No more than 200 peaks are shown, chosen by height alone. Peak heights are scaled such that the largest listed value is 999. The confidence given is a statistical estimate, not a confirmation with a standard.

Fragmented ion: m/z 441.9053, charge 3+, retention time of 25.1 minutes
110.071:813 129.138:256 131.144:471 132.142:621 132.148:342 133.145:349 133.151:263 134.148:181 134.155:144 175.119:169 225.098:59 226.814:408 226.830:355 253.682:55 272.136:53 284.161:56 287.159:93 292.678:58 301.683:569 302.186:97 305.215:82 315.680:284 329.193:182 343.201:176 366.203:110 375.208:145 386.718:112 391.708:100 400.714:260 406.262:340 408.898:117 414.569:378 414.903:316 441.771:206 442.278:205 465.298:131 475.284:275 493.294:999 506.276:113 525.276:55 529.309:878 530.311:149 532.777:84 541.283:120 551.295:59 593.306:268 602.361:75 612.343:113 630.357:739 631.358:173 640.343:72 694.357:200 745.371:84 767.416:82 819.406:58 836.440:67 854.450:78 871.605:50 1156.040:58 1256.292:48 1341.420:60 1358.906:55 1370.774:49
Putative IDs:
1. (tmtpro)-TSHTSIM(ox)AR (0.99)
Calculated mass: 1322.6937 Da
Intensity explained: 69%
Bond coverage: 6 of 8
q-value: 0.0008
Precursor neutral mass: 1322.694 Da
Order not shown by the fragments: I6-A8
Ions assigned: 110.07: imm H, 129.14: tag reporter, 131.14: tag reporter, 132.14: tag reporter, 132.15: tag reporter, 133.15: tag reporter, 133.15: tag reporter, 134.15: tag reporter, 134.16: tag reporter, 175.12: y1, 225.10: internal SH, 305.22: whole tag, 315.68: b3^2+, 329.19: y3-CH4SO, 366.20: b4^2+, 400.71: b5-H2O^2+, 406.26: b1, 442.28: y4-CH4SO, 465.30: a2, 475.28: b2-H2O, 493.29: b2, 506.28: y4, 529.31: y5-CH4SO, 530.31: y5-CH4SO 13C, 593.31: y5, 602.36: a3, 612.34: b3-H2O, 630.36: b3, 631.36: b3 13C, 694.36: y6, 767.42: y7-CH4SO, 854.45: y8-CH4SO

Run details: Protease used: trypsin. Mass spectrometer used: Orbitrap Fusion Lumos.